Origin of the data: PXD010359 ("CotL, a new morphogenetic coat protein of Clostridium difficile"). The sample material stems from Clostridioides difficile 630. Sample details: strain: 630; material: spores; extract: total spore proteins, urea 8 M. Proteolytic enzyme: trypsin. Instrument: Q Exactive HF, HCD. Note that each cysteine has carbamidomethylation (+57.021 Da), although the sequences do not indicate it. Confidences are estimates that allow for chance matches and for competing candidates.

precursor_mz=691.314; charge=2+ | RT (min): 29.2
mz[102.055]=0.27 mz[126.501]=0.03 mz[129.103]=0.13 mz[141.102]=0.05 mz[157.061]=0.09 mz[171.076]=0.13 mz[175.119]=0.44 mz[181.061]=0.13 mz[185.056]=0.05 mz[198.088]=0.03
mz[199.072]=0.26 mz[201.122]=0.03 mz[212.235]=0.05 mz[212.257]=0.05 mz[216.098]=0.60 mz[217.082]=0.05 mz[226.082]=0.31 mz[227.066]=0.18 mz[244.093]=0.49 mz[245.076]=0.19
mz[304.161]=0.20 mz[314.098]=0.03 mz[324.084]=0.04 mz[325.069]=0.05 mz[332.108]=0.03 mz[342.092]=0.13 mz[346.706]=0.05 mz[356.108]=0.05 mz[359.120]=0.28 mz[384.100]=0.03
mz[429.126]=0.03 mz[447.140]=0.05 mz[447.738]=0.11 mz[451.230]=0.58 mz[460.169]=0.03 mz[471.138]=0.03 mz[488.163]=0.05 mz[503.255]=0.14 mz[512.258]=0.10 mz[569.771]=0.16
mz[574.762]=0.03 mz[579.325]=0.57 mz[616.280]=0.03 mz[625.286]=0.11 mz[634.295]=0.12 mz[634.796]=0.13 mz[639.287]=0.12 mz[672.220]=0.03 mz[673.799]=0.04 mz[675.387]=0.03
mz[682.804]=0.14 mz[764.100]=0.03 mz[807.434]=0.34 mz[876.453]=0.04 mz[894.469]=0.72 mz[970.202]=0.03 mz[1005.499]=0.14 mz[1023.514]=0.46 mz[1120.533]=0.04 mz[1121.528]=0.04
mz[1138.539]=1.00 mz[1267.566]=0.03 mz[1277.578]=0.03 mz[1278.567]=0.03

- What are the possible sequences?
  NEDESDIKFER
Confidence in the match: 0.99

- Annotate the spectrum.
  * 175.119 = y1
* 304.161 = y2
* 451.230 = y3
* 579.325 = y4
* 346.706 = y5 2+
* 807.434 = y6
* 894.469 = y7
* 447.738 = y7 2+
* 1023.514 = y8
* 512.258 = y8 2+
* 1138.539 = y9
* 569.771 = y9 2+
* 634.295 = y10 2+
* 244.093 = b2
* 359.120 = b3
* 488.163 = b4
* 675.387 = y5-NH3
* 876.453 = y7-H2O
* 1005.499 = y8-H2O
* 503.255 = y8-H2O 2+
* 1120.533 = y9-H2O
* 625.286 = y10-H2O 2+
* 226.082 = b2-H2O
* 227.066 = b2-NH3
* 342.092 = b3-NH3
* 471.138 = b4-NH3
* 216.098 = a2
* 460.169 = a4
* 682.804 = precursor-NH3 2+
* 199.072 = internal-ES-H2O
* 217.082 = internal-ES
* 245.076 = internal-ED
* 314.098 = internal-DES-H2O
* 332.108 = internal-DES
* 102.055 = imm(E)
* 634.796 = y10 2+ isotope
* 1121.528 = y9-H2O isotope

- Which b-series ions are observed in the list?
  b2, b3 and b4.